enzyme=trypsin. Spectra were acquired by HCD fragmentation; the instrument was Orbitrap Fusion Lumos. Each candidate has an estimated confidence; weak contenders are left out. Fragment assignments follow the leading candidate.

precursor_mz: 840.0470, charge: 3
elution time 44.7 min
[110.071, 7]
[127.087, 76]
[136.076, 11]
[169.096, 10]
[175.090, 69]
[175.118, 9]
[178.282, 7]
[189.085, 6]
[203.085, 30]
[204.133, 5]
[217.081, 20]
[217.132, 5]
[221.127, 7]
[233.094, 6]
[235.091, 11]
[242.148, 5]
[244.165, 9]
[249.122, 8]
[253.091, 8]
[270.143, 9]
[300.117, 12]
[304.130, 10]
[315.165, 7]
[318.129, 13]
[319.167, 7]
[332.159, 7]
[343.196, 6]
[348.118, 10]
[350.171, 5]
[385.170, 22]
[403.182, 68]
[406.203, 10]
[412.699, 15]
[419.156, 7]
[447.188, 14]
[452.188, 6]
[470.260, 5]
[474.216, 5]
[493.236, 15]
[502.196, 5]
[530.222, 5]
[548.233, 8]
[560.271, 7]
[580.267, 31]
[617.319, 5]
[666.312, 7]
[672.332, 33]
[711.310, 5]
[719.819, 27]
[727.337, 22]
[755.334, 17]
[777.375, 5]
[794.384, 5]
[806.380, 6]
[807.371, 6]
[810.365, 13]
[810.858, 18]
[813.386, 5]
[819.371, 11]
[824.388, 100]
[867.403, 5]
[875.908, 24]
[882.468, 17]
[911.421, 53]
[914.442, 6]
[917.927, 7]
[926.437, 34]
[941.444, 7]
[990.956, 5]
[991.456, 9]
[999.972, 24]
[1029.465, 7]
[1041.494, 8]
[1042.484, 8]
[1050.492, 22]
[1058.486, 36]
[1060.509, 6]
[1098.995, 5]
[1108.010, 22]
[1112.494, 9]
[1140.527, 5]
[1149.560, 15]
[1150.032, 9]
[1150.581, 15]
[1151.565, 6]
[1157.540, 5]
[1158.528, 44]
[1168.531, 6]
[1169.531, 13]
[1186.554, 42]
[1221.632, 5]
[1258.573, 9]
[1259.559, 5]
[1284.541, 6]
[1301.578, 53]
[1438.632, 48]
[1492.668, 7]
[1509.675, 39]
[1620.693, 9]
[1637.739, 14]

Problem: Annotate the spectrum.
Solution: y1+ at 175.12, y3+ at 319.17, y4+ at 406.20, y5+ at 493.24, y6+ at 580.27, y7+ at 727.34, y8+ at 824.39, y8++ at 412.70, y9+ at 911.42, y10+ at 1058.49, y11+ at 1186.55, y12+ at 1301.58, y13+ at 1438.63, y13++ at 719.82, y14+ at 1509.68, y14++ at 755.33, y15+ at 1637.74, y15++ at 819.37, y16++ at 875.91, y17++ at 926.44, y18++ at 999.97, y19++ at 1050.49, y20++ at 1108.01, y21++ at 1158.53, b2+ at 203.09, b3+ at 304.13, b4+ at 419.16, y8-H2O+ at 806.38, y8-NH3+ at 807.37, y11-H2O+ at 1168.53, y11-NH3+ at 1169.53, y12-NH3+ at 1284.54, y13-NH3++ at 711.31, y15-NH3+ at 1620.69, y15-H2O++ at 810.37, y15-NH3++ at 810.86, y16-NH3++ at 867.40, y17-NH3++ at 917.93, y18-H2O++ at 990.96, y19-H2O++ at 1041.49, y20-H2O++ at 1099.00, y21-NH3++ at 1150.03, b5-H2O+ at 502.20, b9-H2O+ at 991.46, a2+ at 175.09, parent++ at 1259.56, int(TD-CO) at 189.09, int(TD) at 217.08, int(TF-CO) at 221.13, int(MT) at 233.09, int(LQ) at 242.15, int(TF) at 249.12, int(HD) at 253.09, int(TDT-H2O) at 300.12, int(TDT) at 318.13, int(FSP) at 332.16, int(TLQ) at 343.20, int(TFT) at 350.17, int(QAHD) at 452.19, immonium H at 110.07

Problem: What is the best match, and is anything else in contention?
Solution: AMTDTFTLQAHDQFSPFSSSSGR, probability 99%

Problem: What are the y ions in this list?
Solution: y1, y3, y4, y5, y6, y7, y8, y9, y10, y11, y12, y13, y14, y15, y16, y17, y18, y19, y20 and y21.

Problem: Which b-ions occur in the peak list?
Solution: b2, b3 and b4.

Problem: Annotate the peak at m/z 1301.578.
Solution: The annotation at m/z 1301.578 is y12+, which stands for the last 12 residues (DQFSPFSSSSGR), charge 1+.

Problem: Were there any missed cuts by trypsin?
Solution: Zero.